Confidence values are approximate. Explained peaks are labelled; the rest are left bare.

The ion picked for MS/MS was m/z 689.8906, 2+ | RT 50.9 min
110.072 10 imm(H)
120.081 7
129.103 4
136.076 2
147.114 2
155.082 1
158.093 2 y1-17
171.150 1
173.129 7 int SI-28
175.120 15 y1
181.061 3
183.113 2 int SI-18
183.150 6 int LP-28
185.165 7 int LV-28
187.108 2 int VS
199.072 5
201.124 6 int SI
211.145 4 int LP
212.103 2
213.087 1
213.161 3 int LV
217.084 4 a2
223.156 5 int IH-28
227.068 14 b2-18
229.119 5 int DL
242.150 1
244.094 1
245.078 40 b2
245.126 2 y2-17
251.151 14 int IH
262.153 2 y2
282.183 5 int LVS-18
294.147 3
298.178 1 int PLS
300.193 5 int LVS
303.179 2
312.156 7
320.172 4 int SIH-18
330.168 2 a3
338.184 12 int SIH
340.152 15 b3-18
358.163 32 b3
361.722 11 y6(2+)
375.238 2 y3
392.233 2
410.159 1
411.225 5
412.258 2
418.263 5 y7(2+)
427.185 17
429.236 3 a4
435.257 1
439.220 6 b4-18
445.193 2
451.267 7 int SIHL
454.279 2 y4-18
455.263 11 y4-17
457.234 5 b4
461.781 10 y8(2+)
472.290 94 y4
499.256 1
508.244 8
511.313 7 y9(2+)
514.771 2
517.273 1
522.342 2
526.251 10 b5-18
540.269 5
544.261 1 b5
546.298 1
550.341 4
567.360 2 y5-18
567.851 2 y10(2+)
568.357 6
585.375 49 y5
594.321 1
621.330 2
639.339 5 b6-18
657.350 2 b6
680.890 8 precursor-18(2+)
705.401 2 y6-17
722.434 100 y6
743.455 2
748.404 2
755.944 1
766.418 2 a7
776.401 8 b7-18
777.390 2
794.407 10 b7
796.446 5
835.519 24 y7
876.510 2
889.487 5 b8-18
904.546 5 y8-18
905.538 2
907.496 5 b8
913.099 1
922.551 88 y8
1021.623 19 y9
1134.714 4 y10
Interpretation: EDLVSIHLPLSR (confidence 99%)
Theoretical neutral mass: 1377.7616 Da | Error: +3.6 ppm | Matched intensity: 86% | Source protein: E3 ubiquitin-protein ligase UBR1 (UBR1, Q8IWV7) | Position in protein: 602-613 | Species: Homo sapiens | Measured neutral mass: 1377.767 Da

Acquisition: Organism: Homo sapiens. Peptide fragmentation: HCD.